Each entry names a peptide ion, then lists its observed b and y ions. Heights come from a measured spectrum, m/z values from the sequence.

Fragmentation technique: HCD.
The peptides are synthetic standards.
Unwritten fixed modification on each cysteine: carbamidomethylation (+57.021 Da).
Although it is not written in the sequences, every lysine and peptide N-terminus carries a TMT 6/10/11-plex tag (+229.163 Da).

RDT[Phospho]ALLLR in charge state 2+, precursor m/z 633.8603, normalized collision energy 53
[175.119] 100 (y1)
[288.203] 92 (y2)
[386.271] 8 (b1)
[401.287] 3 (y3)
[501.298] 3 (b2)
[514.371] 2 (y4)
[585.408] 2 (y5)

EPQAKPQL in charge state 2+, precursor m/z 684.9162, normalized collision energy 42
[260.160] 4 (y2)
[357.213] 18 (y3)
[359.213] 100 (b1)
[456.266] 6 (b2)
[457.287] 2 (y6^2)
[505.813] 3 (y7^2)
[506.813] 28 (b5^2)
[555.340] 2 (b6^2)
[584.324] 16 (b3)
[619.369] 8 (b7^2)
[655.361] 16 (b4)
[714.471] 14 (y4)
[785.508] 10 (y5)
[913.567] 3 (y6)
[1010.620] 26 (y7)
[1012.619] 2 (b5)

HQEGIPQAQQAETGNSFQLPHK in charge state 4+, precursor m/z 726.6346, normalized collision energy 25
[305.697] 6 (y3^2)
[341.180] 6 (b4^2)
[376.276] 6 (y1)
[397.722] 6 (b5^2)
[510.277] 11 (b7^2)
[545.796] 22 (b8^2)
[609.825] 17 (b9^2)
[610.387] 17 (y3)
[628.851] 17 (y9^2)
[673.854] 22 (b10^2)
[679.375] 22 (y10^2)
[681.352] 6 (b4)
[704.034] 50 (y17^3)
[709.373] 28 (b11^2)
[743.896] 33 (y11^2)
[773.894] 6 (b12^2)
[779.415] 44 (y12^2)
[794.436] 100 (b5)
[843.444] 22 (y13^2)
[907.473] 11 (y14^2)
[942.992] 11 (y15^2)
[1019.547] 6 (b7)
[1055.548] 6 (y17^2)
[1090.584] 6 (b8)

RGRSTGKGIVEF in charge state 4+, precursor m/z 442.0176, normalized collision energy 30
[166.086] 42 (y1)
[295.129] 2 (y2)
[343.717] 24 (b4^2)
[401.256] 20 (b7^3)
[420.263] 24 (b8^3)
[443.293] 12 (b2)
[457.958] 87 (b9^3)
[490.980] 84 (b10^3)
[533.995] 100 (b11^3)
[583.835] 3 (y9^2)
[686.426] 3 (b4)